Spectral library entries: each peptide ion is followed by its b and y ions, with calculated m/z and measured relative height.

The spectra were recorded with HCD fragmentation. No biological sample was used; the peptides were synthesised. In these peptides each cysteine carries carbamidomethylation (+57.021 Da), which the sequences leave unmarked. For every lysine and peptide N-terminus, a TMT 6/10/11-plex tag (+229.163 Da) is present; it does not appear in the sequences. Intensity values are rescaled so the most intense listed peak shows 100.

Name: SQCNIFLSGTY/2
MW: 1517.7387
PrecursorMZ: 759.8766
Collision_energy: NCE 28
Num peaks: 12
182.081 14 y1
283.129 19 y2
340.150 8 y3
427.182 9 y4
445.261 7 b2
540.266 9 y5
719.334 25 b4
832.418 100 b5
979.487 70 b6
1092.571 79 b7
1179.603 32 b8
1236.624 14 b9

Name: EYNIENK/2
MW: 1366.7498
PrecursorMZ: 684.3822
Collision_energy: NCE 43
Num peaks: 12
359.213 100 b1
376.276 47 y1
490.319 47 y2
522.276 43 b2
619.361 35 y3
636.319 97 b3
732.445 15 y4
749.403 24 b4
846.488 8 y5
878.446 18 b5
992.489 10 b6
1009.552 10 y6

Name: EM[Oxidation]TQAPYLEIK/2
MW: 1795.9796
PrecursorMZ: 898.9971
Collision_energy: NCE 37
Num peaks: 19
359.213 66 b1
376.276 98 y1
489.360 73 y2
496.305 1 y6++
506.248 10 b2
607.296 8 b3
618.402 41 y3
731.486 31 y4
735.354 26 b4
806.392 26 b5
894.550 9 y5
991.603 100 y6
1062.640 24 y7
1066.508 5 b7
1179.592 3 b8
1190.698 19 y8
1291.746 8 y9
1308.634 4 b9
1421.718 2 b10

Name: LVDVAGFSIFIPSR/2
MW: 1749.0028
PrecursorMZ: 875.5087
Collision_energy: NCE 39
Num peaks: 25
175.119 23 y1
262.151 3 y2
343.254 74 b1
359.204 42 y3
442.323 28 b2
472.288 11 y4
557.350 100 b3
619.356 7 y5
656.418 25 b4
727.455 21 b5
732.440 4 y6
784.477 20 b6
819.472 6 y7
931.545 9 b7
966.541 4 y8
1018.577 16 b8
1023.562 15 y9
1094.599 21 y10
1131.661 7 b9
1193.668 35 y11
1278.729 9 b10
1308.695 16 y12
1391.814 4 b11
1407.763 16 y13
1575.898 2 b13

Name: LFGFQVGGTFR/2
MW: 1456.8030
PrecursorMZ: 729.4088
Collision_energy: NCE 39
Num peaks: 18
175.119 62 y1
322.187 14 y2
343.254 100 b1
423.235 4 y3
490.323 32 b2
537.278 19 y5
547.344 37 b3
636.346 14 y6
694.413 35 b4
764.405 13 y7
822.471 57 b5
911.473 8 y8
921.540 18 b6
968.495 36 y9
978.561 9 b7
1035.583 10 b8
1115.563 67 y10
1136.630 8 b9